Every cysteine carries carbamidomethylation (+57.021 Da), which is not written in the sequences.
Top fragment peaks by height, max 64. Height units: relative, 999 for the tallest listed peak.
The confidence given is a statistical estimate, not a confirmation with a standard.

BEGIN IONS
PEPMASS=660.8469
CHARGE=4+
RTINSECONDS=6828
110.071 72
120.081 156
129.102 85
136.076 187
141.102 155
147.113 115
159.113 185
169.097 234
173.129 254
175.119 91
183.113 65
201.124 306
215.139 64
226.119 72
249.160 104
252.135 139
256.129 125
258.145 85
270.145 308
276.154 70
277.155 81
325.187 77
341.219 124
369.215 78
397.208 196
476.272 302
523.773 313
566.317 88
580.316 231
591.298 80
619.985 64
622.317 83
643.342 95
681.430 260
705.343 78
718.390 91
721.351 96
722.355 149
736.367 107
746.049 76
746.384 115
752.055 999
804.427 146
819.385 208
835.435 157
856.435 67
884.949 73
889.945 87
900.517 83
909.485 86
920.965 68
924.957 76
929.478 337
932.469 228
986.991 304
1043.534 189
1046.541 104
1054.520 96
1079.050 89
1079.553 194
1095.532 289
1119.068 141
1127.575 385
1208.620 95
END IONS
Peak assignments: [(752.055, "y19+++"), (1127.575, "y19++"), (929.478, "y15++"), (270.145, "b3-H2O"), (201.124, "b2"), (986.991, "y16++"), (476.272, "y4"), (1095.532, "y9"), (173.129, "a2"), (169.097, "PA internal"), (932.469, "y8"), (819.385, "y7"), (397.208, "PAIN[+0.9840] internal"), (1079.553, "y18++ iso1"), (1043.534, "y17++"), (136.076, "imm Y"), (141.102, "PA-CO internal"), (1119.068, "y19-NH3++"), (147.113, "y1"), (249.160, "LY-CO internal"), (1208.620, "y10"), (1079.050, "y18++"), (258.145, "y2-H2O"), (129.102, "y1-H2O"), (277.155, "LY internal"), (591.298, "y5"), (369.215, "b4-H2O"), (705.343, "y6"), (110.071, "imm H"), (276.154, "y2"), (920.965, "y15-NH3++"), (183.113, "b2-H2O"), (619.985, "y15+++")]
Peptide candidates:
#1 ISSVPAIN[+0.9840]NRLEHLYLNNN[+0.9840]SIEK (85%)
#2 ISSVPAINN[+0.9840]RLEHLYLNNN[+0.9840]SIEK (5%)
Mods: deamidation on N8 and deamidation on N19
Formula: C115H186N32O39
Mass error: +1.1 ppm
Intensity explained: 63%
Cleavages seen: 15 of 22
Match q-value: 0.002
Protein: Prolargin (PRELP, P51888)
Organism: Homo sapiens
Stretches of unproven order: I1-S2, S3-V4, N9-H13, S20-I21

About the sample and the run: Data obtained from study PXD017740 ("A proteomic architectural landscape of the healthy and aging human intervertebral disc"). Sample species: Homo sapiens. The sample: material: intervertebral disc; extract: 4M guanidine hydrochloride extract, tryptic peptides; fraction: high pH reversed-phase fraction 2. Digestion was done with trypsin. Instrument: Orbitrap Fusion Lumos; fragmentation: HCD.